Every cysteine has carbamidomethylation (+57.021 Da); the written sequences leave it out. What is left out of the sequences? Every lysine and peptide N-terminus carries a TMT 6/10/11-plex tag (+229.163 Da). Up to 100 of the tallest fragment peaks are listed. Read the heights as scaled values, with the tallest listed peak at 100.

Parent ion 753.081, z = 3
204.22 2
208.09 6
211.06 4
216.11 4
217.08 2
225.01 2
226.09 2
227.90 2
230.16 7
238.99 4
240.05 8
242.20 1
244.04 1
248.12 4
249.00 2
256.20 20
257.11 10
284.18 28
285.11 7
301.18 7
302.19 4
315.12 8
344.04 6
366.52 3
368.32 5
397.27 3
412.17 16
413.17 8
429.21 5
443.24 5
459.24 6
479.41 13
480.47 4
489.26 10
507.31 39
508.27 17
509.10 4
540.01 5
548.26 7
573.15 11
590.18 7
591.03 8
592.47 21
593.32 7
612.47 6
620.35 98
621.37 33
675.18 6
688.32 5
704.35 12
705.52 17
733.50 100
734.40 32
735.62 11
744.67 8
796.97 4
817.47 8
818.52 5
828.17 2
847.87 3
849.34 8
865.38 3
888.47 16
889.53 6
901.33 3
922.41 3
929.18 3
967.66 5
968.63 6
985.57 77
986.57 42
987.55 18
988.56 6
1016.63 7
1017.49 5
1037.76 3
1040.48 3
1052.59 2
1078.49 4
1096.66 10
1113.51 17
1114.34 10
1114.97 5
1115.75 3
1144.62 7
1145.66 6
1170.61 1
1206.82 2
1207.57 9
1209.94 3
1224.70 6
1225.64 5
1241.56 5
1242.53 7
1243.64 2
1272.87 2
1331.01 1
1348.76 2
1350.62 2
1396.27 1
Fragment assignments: 489.26 -> y4+; 704.35 -> y6+ +NT; 817.47 -> y7+ +L; 888.47 -> y8+ +A; 985.57 -> y9+ +P; 1113.51 -> y10+ +Q; 1241.56 -> y11+ +Q; 507.31 -> b3+ +GGY; 620.35 -> b4+ +I; 733.50 -> b5+ +L; 1016.63 -> b7+ +PW; 1144.62 -> b8+ +Q; 1096.66 -> y10-NH3+; 479.41 -> a3+; 705.52 -> y12-H2O++ or a5+; 508.27 -> b3+ isotope; 734.40 -> b5+ isotope; 818.52 -> y7+ isotope; 889.53 -> y8+ isotope; 986.57 -> y9+ isotope; 1017.49 -> b7+ isotope; 1114.34 -> y10+ isotope; 1145.66 -> b8+ isotope
Suggested sequence: GGYILPWQQPALNTNLSR, probability 0.99
Modified residues: only the fixed ones
Share of listed intensity explained: 55%
Cleavages seen: 10 of 17
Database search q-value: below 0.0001
Species: Mus musculus
Residues the ladder does not order: G1-Y3, P6-W7, N13-T14, N15-R18

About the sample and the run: The sample was taken from Mus musculus. Mice were treated with chemotherapy (doxorubicin, cyclophosphamide and paclitaxel) to relate intestinal inflammation, gut microbiome changes and cognitive changes. Proteins were quantified in one TMT multiplex combining treated and control samples, split into basic-pH super-fractions. Cleavage enzyme: trypsin. Run on Orbitrap Eclipse. Fragment tolerance: 0.5 m/z.